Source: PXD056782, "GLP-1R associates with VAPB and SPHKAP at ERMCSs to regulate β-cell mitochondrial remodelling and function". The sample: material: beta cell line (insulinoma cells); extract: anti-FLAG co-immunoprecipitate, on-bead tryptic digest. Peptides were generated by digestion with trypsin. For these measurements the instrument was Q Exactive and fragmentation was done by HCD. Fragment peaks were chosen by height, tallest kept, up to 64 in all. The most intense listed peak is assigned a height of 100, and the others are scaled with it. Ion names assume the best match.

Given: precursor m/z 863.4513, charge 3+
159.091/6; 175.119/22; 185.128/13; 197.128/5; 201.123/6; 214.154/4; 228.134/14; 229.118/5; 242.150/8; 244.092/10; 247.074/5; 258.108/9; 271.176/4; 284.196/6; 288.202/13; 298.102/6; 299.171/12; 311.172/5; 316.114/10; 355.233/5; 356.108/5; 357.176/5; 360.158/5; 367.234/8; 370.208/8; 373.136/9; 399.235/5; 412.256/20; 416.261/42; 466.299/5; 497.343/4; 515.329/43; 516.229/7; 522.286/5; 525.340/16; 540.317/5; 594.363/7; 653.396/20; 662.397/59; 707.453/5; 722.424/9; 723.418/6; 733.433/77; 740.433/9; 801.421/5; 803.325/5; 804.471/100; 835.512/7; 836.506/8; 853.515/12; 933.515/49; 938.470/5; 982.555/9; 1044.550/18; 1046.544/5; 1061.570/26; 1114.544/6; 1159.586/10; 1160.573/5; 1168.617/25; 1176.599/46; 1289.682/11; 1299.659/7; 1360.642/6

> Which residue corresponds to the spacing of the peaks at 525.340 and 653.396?
The gap comes to 128.056. The residue that fits is glutamine (Q), residue mass 128.059.

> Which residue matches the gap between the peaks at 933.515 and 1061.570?
Here the gap is 128.055, a match for glutamine (Q) with its residue mass of 128.059.

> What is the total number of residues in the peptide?
The peptide has 23 residues.

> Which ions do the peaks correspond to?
{"175.119": "y1", "288.202": "y2", "416.261": "y3", "515.329": "y4", "662.397": "y5", "733.433": "y6", "804.471": "y7", "933.515": "y8", "1061.570": "y9", "1176.599": "y10", "1289.682": "y11", "185.128": "b2", "284.196": "b3", "412.256": "b4", "525.340": "b5", "653.396": "b6", "740.433": "b7", "853.515": "b8", "982.555": "b9", "1168.617": "b11", "1299.659": "b12", "271.176": "y2-NH3", "399.235": "y3-NH3", "1044.550": "y9-NH3", "522.286": "y9-H2O(2+)", "722.424": "b7-H2O", "497.343": "a5", "201.123": "SI internal", "214.154": "QL-CO internal", "228.134": "VQ internal", "229.118": "LD internal", "242.150": "QL internal", "244.092": "DQ internal", "247.074": "DM internal", "258.108": "QE internal", "298.102": "EAD-H2O internal", "299.171": "AVQ internal", "316.114": "EAD internal", "357.176": "LDQ internal", "360.158": "DML internal", "370.208": "QLQ internal", "373.136": "DQE internal"}

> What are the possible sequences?
IAVQLQSIEADMLDQEAAFVQIR (99%)

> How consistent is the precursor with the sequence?
Error +0.2 ppm vs. calculated m/z 863.4511.

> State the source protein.
Golgin A3 (Golga3, D3ZLD5), residues 634 to 656.